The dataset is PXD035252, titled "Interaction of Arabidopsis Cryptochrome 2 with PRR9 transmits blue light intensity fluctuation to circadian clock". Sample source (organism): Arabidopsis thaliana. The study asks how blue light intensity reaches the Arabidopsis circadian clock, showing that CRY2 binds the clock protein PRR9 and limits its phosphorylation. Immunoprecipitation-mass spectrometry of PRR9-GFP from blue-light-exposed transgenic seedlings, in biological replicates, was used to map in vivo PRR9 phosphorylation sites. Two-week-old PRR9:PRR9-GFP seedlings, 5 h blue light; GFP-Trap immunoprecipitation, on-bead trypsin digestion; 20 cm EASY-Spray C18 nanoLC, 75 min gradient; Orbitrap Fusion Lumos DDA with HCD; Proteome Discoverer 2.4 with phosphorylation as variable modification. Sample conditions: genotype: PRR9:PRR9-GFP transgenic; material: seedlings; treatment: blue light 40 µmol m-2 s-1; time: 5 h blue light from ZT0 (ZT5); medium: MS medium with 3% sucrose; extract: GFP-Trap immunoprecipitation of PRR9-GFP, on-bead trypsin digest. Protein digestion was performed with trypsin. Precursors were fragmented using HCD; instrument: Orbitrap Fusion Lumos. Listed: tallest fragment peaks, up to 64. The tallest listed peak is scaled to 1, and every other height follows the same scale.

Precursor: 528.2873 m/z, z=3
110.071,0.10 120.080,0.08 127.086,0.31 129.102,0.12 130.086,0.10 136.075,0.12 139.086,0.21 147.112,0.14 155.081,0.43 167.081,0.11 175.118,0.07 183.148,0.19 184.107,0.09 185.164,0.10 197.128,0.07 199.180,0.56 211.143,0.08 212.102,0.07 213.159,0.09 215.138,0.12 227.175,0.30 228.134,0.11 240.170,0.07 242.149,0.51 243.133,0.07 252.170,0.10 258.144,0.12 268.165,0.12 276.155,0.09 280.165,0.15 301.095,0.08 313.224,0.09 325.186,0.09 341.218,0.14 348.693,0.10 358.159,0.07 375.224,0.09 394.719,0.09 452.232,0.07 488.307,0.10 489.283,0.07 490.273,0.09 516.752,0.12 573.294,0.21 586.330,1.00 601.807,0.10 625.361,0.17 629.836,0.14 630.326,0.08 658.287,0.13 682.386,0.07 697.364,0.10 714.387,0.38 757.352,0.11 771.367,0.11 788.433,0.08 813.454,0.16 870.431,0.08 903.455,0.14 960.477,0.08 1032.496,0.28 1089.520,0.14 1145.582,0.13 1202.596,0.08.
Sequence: (cam)-GPILLEDYHLVEK - 55%; else something unlisted - 45%
Peak annotations: Imm-H at 110.071; y1-H2O at 129.102; y1-NH3 at 130.086; Imm-Y at 136.075; y1 at 147.112; a2 at 184.107; b2 at 212.102; y2-H2O at 258.144; y2 at 276.155; b3 at 325.186; int. LED at 358.159; y3 at 375.224; y6++ at 394.719; y7++ at 452.232; y4 at 488.307; y12+++ at 490.273; y8++ at 516.752; y9++ at 573.294; y5 at 625.361; y10++ at 629.836; y6 at 788.433; y7 at 903.455; y8 at 1032.496; y9 at 1145.582